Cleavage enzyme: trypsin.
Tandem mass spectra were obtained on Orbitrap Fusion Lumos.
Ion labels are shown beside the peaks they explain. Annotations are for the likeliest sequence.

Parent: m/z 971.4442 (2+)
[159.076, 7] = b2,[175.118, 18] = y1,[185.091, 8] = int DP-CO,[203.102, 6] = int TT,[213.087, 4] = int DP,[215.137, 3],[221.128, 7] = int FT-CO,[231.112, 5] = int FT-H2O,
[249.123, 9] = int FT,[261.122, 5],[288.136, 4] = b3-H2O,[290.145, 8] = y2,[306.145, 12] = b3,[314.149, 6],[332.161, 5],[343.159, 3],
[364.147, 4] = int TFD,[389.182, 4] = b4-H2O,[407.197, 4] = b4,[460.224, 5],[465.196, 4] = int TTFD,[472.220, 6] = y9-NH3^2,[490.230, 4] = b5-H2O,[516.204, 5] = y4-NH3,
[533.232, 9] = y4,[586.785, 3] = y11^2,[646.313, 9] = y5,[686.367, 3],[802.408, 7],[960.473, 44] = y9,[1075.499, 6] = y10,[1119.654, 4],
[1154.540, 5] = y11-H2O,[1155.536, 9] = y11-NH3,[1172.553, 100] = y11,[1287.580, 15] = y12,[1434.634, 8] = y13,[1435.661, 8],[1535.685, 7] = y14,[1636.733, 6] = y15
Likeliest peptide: SAFTTFDPDGSGIINEDR
Certainty: 99%
Modifications: none
Chemical formula: C83H124N22O32
Calculated mass: 1940.8752 Da
Precursor mass error: -0.7 ppm
Share of listed intensity explained: 87%
Bonds covered: 12 of 17